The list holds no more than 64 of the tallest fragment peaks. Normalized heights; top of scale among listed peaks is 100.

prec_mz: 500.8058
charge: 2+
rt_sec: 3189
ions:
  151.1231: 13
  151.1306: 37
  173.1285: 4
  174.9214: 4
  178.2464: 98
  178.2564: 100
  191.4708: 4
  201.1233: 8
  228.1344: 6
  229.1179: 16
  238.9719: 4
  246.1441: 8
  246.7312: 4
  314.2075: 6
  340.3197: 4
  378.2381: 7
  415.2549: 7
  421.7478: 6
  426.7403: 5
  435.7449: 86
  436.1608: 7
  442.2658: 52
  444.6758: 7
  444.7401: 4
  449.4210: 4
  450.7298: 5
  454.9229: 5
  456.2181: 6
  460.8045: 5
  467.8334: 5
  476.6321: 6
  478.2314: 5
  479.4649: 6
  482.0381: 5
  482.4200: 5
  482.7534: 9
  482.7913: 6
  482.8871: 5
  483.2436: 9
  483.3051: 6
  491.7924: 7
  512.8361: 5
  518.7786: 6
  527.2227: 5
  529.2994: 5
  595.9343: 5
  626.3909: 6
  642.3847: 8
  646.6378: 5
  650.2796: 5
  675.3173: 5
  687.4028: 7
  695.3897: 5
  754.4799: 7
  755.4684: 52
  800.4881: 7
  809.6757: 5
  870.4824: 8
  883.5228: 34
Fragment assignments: 173.13 a2, 201.12 b2, 228.13 y2-H2O, 229.12 y2-NH3, 246.14 y2, 314.21 b3, 415.25 b4, 529.30 b6, 642.38 b7, 687.40 y7, 755.47 b8, 800.49 y8, 883.52 b9
First choice: SLLTGGLLQV 0.98
Precursor mass error: +0.6 ppm
Bond coverage: 7 of 9
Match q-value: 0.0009
Protein match: Ankyrin repeat domain-containing protein 26 (ANKRD26, Q9UPS8)
Order not fixed by the main ion series: S1-L2

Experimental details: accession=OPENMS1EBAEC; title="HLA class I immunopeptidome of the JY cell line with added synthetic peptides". Species sampled: Homo sapiens. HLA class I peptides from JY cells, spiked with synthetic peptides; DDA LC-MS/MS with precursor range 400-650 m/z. Experimental condition: strain: JY cell line. Prep note: protease digestion skipped. Fragmented by CID.